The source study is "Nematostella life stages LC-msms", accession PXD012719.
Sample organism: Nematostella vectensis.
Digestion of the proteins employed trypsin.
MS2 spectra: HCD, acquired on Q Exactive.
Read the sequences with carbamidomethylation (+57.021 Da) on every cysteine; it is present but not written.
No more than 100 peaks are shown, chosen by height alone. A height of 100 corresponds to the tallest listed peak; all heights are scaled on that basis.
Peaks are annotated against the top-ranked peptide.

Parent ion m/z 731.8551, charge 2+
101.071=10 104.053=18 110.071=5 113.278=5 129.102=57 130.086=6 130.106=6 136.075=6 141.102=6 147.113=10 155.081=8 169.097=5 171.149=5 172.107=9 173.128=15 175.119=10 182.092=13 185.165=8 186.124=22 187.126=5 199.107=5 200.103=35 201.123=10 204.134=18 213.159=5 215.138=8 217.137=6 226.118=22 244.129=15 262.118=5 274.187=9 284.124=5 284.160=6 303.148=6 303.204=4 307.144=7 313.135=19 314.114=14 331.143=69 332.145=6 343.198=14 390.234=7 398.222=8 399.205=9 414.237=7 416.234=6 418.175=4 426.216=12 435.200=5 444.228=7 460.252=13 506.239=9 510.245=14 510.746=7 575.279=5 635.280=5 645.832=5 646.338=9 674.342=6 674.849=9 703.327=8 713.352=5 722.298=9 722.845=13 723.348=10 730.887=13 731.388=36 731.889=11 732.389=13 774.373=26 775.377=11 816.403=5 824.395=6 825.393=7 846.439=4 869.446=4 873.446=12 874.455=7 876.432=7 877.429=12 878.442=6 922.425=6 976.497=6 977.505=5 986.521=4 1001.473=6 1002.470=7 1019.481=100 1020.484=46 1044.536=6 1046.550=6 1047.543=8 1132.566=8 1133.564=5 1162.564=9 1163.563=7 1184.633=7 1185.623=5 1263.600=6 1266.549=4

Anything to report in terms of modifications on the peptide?
No, none to report.

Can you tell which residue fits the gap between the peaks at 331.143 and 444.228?
The peaks are 113.085 apart, matching leucine or isoleucine (L/I) with residue mass 113.084.

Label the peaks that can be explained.
147.11 (y1) | 307.14 (y2) | 435.20 (y3) | 506.24 (y4) | 635.28 (y5) | 922.43 (y8) | 1019.48 (y9) | 510.25 (y9^2) | 1132.57 (y10) | 1263.60 (y11) | 200.10 (b2) | 331.14 (b3) | 444.23 (b4) | 129.10 (y1-18) | 130.09 (y1-17) | 418.18 (y3-17) | 1001.47 (y9-18) | 182.09 (b2-18) | 313.14 (b3-18) | 314.11 (b3-17) | 426.22 (b4-18) | 101.07 (a1) | 172.11 (a2) | 303.15 (a3) | 416.23 (a4) | 722.85 (precursor-18^2) | 173.13 (SL-28 internal) | 201.12 (SL internal) | 104.05 (Imm-M) | 130.11 (y1-18 M+1) | 332.15 (b3 M+1) | 510.75 (y9^2 M+1) | 723.35 (precursor-18^2 M+1) | 1002.47 (y9-18 M+1) | 1020.48 (y9 M+1) | 1133.56 (y10 M+1)

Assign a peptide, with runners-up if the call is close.
QAMIPSLSEAQCK, confident

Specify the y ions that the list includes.
y1, y2, y3, y4, y5, y8, y9, y10 and y11.

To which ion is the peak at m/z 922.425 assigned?
The peak at m/z 922.425 is assigned to y8, which represents the last 8 residues (SLSEAQCK), charge 1+.

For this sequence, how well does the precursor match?
The m/z should be 731.8551 in theory, so the error is 0.0 ppm.

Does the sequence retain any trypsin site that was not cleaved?
No missed cleavages.